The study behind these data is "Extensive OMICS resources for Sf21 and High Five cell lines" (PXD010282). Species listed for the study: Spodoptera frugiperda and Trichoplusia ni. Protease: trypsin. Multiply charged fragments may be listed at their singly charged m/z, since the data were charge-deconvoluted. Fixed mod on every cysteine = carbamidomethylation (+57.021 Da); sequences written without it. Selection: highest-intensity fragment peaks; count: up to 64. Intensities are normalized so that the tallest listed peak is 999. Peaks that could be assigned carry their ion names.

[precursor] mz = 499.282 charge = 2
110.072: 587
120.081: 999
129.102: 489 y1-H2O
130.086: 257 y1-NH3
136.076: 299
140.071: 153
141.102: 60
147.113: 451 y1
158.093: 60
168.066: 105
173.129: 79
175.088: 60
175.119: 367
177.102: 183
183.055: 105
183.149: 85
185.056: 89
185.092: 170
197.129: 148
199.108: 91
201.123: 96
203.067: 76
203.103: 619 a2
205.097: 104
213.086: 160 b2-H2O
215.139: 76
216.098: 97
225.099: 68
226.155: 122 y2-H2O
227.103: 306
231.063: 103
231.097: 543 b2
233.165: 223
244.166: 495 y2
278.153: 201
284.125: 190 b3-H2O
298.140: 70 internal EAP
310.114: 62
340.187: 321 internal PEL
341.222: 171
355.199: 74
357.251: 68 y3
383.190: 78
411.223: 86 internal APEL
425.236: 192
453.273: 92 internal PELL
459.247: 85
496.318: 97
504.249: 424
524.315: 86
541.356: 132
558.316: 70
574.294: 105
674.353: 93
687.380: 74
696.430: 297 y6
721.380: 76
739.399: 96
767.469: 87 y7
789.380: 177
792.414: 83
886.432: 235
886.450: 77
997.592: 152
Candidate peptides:
1) TEAPELLPK (0.99)
PTMs: none; Formula: C45H76N10O15; Monoisotopic mass: 996.5492 Da; Share of listed intensity explained: 36%; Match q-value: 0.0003; Residues the ladder does not order: T1-E2, P4-L6